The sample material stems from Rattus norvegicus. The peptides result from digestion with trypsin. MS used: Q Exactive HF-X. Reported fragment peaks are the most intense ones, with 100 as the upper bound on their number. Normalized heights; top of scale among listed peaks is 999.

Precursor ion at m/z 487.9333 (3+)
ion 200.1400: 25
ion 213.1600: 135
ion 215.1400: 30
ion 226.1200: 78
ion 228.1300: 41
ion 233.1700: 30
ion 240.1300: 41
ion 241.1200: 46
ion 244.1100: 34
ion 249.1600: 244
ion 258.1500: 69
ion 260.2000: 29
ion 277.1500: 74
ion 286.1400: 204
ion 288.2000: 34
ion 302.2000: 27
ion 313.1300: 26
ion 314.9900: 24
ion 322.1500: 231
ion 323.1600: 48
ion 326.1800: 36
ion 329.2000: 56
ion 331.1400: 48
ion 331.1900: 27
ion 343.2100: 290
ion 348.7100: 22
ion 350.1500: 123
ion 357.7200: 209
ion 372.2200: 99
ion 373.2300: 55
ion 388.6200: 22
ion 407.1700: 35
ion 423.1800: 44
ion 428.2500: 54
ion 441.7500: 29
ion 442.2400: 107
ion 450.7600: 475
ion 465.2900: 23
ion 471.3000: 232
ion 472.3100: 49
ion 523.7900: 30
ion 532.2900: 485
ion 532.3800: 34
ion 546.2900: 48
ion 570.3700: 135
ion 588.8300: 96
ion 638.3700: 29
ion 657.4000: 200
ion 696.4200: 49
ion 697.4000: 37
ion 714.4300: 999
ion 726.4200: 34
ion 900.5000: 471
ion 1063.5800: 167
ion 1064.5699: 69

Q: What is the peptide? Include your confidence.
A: DAVIYWGSVKPAR
ID confidence: 0.99

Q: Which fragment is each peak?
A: internal VI (213.16), internal WG (244.11), a3 (258.15), b3 (286.14), internal WGS-H2O (313.13), y3-NH3 (326.18), y6 2+ (329.20), internal WGS (331.14), y3 (343.21), y7-H2O 2+ (348.71), internal YW (350.15), y7 2+ (357.72), internal YWG (407.17), y8-H2O 2+ (441.75), y8-NH3 2+ (442.24), y8 2+ (450.76), y4 (471.30), y9 2+ (532.29), y5 (570.37), y10 2+ (588.83), y11 2+ (638.37), y6 (657.40), y7-H2O (696.42), y7-NH3 (697.40), y7 (714.43), y8 (900.50), y9 (1063.58)

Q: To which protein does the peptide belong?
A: Retinol dehydrogenase 7 (Rdh7, P55006), residues 303 to 315.

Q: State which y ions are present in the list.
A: y3, y4, y5, y6, y7, y8, y9, y10 and y11.

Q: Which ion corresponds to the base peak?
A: mz=714.4300; ion=y7; description=the last 7 residues (GSVKPAR), charge 1+